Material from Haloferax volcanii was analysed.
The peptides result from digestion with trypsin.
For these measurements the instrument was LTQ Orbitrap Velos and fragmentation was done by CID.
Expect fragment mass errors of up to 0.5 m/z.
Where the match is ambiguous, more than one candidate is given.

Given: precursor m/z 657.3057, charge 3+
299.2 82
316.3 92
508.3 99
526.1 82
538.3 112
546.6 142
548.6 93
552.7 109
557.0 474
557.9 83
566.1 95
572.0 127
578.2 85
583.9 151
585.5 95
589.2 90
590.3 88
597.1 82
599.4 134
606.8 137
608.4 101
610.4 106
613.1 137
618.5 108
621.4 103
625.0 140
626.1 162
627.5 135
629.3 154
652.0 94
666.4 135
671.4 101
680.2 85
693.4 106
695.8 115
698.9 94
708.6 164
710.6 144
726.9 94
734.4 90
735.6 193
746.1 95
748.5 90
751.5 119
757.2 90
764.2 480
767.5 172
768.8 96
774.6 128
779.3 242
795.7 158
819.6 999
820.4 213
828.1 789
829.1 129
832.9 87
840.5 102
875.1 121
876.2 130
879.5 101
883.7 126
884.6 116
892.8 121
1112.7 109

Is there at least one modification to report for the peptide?
No, none to report.

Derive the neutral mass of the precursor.
From (m/z − 1.00728) × 3 we get 1968.895 Da.

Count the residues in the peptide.
16 residues long.

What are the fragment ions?
mz,ion
508.3,y8++
557.0,y9++
566.1,y4
680.2,y5
735.6,y12++
764.2,y13++
779.3,y6
828.1,y14++
892.8,y15++
1112.7,y9

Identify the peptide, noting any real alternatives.
WEQGEEVPHVVNFEDR
Chance of being right: 99%
Not ruled out: nothing close

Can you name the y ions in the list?
y4, y5, y6, y8, y9, y12, y13, y14 and y15.

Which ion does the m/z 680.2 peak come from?
It is y5 at m/z 680.2: the last 5 residues (NFEDR), charge 1+.

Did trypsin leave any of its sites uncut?
No missed sites.

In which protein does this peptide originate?
Transcriptional regulator (FQA18_17945, A0A558FYM5), residues 49 to 64 (shared; other genes: 3).